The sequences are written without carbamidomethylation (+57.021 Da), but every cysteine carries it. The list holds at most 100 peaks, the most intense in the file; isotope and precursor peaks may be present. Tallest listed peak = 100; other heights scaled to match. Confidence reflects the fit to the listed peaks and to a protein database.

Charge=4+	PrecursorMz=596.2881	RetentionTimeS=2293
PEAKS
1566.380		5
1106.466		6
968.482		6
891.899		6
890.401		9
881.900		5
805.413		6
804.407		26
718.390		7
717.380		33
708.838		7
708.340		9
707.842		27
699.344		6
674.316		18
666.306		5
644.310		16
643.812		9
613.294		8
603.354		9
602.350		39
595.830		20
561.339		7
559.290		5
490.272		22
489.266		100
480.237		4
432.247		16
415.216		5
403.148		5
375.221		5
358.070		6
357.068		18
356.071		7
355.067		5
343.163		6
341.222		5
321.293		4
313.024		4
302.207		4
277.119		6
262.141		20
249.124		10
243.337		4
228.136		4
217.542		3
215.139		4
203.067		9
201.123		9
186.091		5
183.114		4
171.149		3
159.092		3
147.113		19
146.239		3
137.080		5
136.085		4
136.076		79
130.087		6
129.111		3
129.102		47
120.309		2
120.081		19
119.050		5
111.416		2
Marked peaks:
147.113	y(1)+
262.141	y(2)+
375.221	y(3)+
432.247	y(4)+
489.266	y(5)+
602.350	y(6)+
717.380	y(7)+
804.407	y(8)+
559.290	b(5)+
674.316	b(6)+
480.237	b(8)++
643.812	b(11)++
707.842	b(12)++
890.401	b(15)++
129.102	y(1)-H2O+
130.087	y(1)-NH3+
415.216	y(4)-NH3+
183.114	b(2)-NH3+
881.900	b(15)-NH3++
203.067	internal-SD
228.136	internal-IGG
341.222	internal-IGGL
343.163	internal-DIGG
136.076	Imm-Y
137.080	Imm-Y iso1
490.272	y(5)+ iso1
603.354	y(6)+ iso1
644.310	b(11)++ iso1
708.340	b(12)++ iso1
708.838	b(12)++ iso2
718.390	y(7)+ iso1
805.413	y(8)+ iso1
Matches:
- KAMEVDERPTEQYSDIGGLDK picked at isotope +1 | 90%
Modifications: none
Explained intensity: 74%
From protein: 26S proteasome regulatory subunit 6A (PSMC3, P17980)
Species: Homo sapiens
Neutral mass: 2381.123 Da (M+1 peak)
Residues the ladder does not order: K1-V5, E7-R8, P9-E11

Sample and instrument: Taxonomy: Homo sapiens. Fragmentation | HCD.